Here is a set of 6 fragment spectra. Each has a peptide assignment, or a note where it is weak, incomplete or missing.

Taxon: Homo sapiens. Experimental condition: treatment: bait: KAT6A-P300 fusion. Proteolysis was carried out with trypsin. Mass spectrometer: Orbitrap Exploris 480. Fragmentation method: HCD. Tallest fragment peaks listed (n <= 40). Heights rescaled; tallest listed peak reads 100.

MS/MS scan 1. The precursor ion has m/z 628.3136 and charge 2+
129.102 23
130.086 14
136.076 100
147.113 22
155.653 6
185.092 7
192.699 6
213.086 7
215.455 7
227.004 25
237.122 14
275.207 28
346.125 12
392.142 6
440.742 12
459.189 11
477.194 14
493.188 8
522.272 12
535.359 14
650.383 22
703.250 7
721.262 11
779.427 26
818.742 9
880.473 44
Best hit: [-18.0106]-ETYTEDFIKK
P(correct): 0.75
Precursor neutral mass: 1254.613 Da
Fragment annotation: y1-H2O (129.102), y1-NH3 (130.086), Imm-Y (136.076), y1 (147.113), a2 (185.092), b2 (213.086), y2 (275.207), int(TED) (346.125), int(EDF) (392.142), y7 2+ (440.742), b4-H2O (459.189), b4 (477.194), int(TEDF) (493.188), y8 2+ (522.272), y4 (535.359), y5 (650.383), b6-H2O (703.250), b6 (721.262), y6 (779.427), y7 (880.473)

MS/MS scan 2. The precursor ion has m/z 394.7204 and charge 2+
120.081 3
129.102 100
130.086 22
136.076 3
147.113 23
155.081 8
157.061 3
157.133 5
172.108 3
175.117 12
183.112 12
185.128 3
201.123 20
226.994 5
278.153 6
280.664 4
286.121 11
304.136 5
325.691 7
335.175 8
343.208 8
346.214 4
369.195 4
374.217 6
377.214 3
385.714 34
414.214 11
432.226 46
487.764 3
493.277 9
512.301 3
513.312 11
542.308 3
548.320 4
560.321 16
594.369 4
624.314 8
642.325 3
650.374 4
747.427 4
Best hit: EVKPGMK
P(correct): 0.99
Precursor mass error: +0.0 ppm; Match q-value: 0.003; Precursor neutral mass: 787.426 Da; Termini: one end was not made by the enzyme
Fragment annotation: y1-H2O (129.102), y1-NH3 (130.086), y1 (147.113), int(PG) (155.081), a2 (201.123), y2 (278.153), y5 2+ (280.664), int(PGM) (286.121), y3 (335.175), prec-H2O 2+ (385.714), y4-H2O (414.214), y4 (432.226), b5-H2O (493.277), y5 (560.321), b6-H2O (624.314), b6 (642.325)

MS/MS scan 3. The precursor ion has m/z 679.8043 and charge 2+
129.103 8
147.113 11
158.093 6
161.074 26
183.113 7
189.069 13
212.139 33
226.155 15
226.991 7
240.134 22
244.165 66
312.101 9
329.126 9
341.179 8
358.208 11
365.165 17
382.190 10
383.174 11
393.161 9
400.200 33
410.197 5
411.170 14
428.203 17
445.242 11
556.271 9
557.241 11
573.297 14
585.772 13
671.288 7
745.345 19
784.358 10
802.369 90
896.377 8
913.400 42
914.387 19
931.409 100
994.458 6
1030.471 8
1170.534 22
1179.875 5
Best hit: GMGT[-18.0106]VEGGDQSNPK
P(correct): 0.85
Precursor mass error: +0.6 ppm; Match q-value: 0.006; Protein match: Treacle protein (TCOF1, Q13428); Location: 1424-1437; Precursor neutral mass: 1357.594 Da
Fragment annotation: y1-H2O (129.103), y1 (147.113), a2 (161.074), int(T[-18.0106]V) (183.113), b2 (189.069), y2-H2O (226.155), int(GT[-18.0106]V) (240.134), y2 (244.165), b4 (329.126), y3-NH3 (341.179), y3 (358.208), y4 (445.242), y5-NH3 (556.271), b6 (557.241), y5 (573.297), y12 2+ (585.772), b8 (671.288), y7 (745.345), y8-H2O (784.358), y8 (802.369), y9-H2O (913.400), y9-NH3 (914.387), y9 (931.409), y10 (1030.471), y12 (1170.534)

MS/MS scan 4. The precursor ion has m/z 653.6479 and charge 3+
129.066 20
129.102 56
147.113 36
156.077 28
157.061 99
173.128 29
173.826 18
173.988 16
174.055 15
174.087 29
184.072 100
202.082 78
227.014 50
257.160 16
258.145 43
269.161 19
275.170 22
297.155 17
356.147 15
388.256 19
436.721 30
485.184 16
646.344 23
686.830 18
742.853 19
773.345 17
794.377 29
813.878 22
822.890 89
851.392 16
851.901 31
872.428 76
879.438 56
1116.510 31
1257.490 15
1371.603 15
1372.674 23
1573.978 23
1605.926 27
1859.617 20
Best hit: unknown
Precursor neutral mass: 1957.922 Da

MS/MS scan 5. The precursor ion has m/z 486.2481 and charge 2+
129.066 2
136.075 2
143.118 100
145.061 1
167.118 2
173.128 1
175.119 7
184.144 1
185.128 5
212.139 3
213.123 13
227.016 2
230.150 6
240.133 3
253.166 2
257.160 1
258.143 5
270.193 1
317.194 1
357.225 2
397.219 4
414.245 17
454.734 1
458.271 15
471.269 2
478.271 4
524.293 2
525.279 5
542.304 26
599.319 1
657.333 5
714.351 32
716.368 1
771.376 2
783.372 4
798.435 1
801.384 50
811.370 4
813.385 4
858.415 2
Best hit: [+57.0215]-LSGDQPAAR
P(correct): 0.75
Precursor neutral mass: 970.482 Da
Fragment annotation: a1 (143.118), int(SG) (145.061), y1 (175.119), a2 (230.150), b2-H2O (240.133), b2 (258.143), y3 (317.194), y4-NH3 (397.219), y4 (414.245), y5-NH3 (525.279), y5 (542.304), y6 (657.333), y7 (714.351), y8-H2O (783.372), y8 (801.384)

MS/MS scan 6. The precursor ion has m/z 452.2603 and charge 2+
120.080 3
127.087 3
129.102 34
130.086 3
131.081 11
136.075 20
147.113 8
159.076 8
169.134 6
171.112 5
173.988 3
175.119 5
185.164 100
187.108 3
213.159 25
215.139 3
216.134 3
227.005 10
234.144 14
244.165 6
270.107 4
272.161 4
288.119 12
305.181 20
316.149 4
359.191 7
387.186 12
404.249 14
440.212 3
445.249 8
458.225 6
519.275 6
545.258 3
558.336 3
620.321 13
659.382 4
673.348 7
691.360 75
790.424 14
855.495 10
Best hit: LVATDVASK
P(correct): 0.99
Precursor mass error: -1.4 ppm; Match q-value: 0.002; Protein match: Probable ATP-dependent RNA helicase DDX41 (DDX41, Q9UJV9); Location: 486-494; Precursor neutral mass: 902.506 Da; Termini: one end was not made by the enzyme
Fragment annotation: y1-H2O (129.102), y1-NH3 (130.086), int(AS-CO) (131.081), y1 (147.113), int(AS) (159.076), int(VA) (171.112), a2 (185.164), b2 (213.159), y2-H2O (216.134), y2 (234.144), int(ATD-H2O) (270.107), int(VAT) (272.161), int(ATD) (288.119), y3 (305.181), int(TDV) (316.149), int(VATD) (387.186), y4 (404.249), y5 (519.275), y6 (620.321), y7-H2O (673.348), y7 (691.360), y8 (790.424)